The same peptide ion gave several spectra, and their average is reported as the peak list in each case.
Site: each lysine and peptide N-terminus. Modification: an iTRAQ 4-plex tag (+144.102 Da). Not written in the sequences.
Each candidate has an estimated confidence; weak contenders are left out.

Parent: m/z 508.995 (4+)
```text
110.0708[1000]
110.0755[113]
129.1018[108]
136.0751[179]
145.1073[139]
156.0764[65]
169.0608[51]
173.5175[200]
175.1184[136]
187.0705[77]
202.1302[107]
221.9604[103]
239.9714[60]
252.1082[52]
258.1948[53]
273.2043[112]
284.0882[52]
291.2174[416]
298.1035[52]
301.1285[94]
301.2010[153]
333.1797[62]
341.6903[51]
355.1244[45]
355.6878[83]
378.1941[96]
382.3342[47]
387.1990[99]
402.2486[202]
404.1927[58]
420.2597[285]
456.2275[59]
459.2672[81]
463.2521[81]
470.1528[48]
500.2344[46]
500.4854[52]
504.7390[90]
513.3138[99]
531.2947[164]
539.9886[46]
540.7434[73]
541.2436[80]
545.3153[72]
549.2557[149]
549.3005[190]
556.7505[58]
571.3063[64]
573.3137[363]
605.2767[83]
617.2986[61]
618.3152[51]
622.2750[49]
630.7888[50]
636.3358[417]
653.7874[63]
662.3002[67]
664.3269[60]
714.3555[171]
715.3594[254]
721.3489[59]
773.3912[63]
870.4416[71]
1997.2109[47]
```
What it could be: {"ISGGNHNSGEYHSEEK": "confident"}
Modified residues: only the fixed ones; Calculated monoisotopic mass: 2031.9490 Da; Share of listed intensity explained: 67%; Order not fixed by the main ion series: S2-G3, G9-E10
Labelled peaks: 291.2174 [y1], 420.2597 [y2], 549.3005 [y3], 636.3358 [y4], 773.3912 [y5], 387.1990 [y5++], 605.2767 [y9++], 662.3002 [y10++], 258.1948 [b1], 402.2486 [b3], 459.2672 [b4], 573.3137 [b5], 355.6878 [b6++], 456.2275 [b8++], 549.2557 [b10++], 630.7888 [b11++], 273.2043 [y1-H2O], 531.2947 [y3-H2O], 618.3152 [y4-H2O], 378.1941 [y5-H2O++], 653.7874 [y10-NH3++], 404.1927 [b7-NH3++], 540.7434 [b10-NH3++], 622.2750 [b11-NH3++], 545.3153 [a5], 504.7390 [precursor-NH3++++], 169.0608 [internal-GE-H2O], 187.0705 [internal-GE], 252.1082 [internal-NH], 301.1285 [internal-YH], 110.0708 [immonium H], 136.0751 [immonium Y], 145.1073 [cleaved tag], 541.2436 [b10-NH3++ isotope]

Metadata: Organism(s): Plasmodium falciparum. Tandem mass spectra were obtained by HCD.